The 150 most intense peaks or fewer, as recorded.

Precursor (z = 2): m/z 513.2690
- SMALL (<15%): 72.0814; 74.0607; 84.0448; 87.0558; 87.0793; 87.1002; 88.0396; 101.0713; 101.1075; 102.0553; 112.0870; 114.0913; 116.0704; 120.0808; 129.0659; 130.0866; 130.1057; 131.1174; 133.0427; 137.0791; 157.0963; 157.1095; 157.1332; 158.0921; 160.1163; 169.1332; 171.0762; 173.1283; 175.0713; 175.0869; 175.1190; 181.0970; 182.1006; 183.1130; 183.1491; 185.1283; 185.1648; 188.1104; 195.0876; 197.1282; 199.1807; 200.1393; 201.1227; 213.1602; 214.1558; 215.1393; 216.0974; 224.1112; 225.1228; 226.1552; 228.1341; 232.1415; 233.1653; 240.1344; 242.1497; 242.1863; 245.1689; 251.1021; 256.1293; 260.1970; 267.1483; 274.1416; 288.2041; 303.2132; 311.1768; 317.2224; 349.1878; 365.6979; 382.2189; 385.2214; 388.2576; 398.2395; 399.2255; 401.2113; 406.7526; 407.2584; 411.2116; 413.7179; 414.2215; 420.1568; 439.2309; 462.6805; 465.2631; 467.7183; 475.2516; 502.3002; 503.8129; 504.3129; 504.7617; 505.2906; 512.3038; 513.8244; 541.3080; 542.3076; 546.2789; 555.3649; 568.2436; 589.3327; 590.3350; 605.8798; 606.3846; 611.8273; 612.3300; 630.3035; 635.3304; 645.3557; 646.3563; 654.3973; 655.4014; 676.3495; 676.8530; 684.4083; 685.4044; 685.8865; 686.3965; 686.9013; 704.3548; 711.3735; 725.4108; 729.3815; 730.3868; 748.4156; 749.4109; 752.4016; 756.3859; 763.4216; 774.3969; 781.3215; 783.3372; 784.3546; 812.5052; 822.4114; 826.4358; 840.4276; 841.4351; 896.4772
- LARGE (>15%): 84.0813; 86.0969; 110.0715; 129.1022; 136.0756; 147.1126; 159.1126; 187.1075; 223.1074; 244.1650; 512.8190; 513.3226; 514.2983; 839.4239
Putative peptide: SVSYSNAGLK - 99%
Elemental formula: C44H72N12O16
Mass error: +4.4 ppm
Share of listed intensity explained: 52%
Protein match: GH18 domain-containing protein (A0A7M7H5J4)
Organism: Nasonia vitripennis
Observed mass: 1024.523 Da
Peptide ends: one end was not made by the enzyme
Stretches of unproven order: S1-V2
Annotation:
imm V: 72.0814
imm K-NH3: 84.0813
imm L/I: 86.0969
imm N: 87.0558
imm L/I iso1: 87.1002
int AG-CO: 101.0713
imm K: 101.1075
int AG: 129.0659
y1-H2O: 129.1022
y1-NH3: 130.0866
y1-H2O iso1: 130.1057
imm Y: 136.0756
imm Y iso1: 137.0791
y1: 147.1126
a2: 159.1126
a2 iso1: 160.1163
b2: 187.1075
b2 iso1: 188.1104
int SY-CO: 223.1074
int SY-CO iso1: 224.1112
int AGL: 242.1497
y2-H2O: 242.1863
int SY: 251.1021
b3-H2O: 256.1293
y2: 260.1970
b3: 274.1416
y3: 317.2224
y4: 388.2576
y8-H2O++: 411.2116
y5: 502.3002
parent-NH3++: 504.7617
y6: 589.3327
y6 iso1: 590.3350
y7: 752.4016
y8-NH3: 822.4114
y8: 839.4239
y8 iso1: 840.4276
y8 iso2: 841.4351

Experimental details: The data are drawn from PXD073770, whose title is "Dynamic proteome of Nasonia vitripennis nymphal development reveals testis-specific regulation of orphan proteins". Taxonomy: Nasonia vitripennis. The protease here was trypsin. Mass spectrometer used: Q Exactive HF.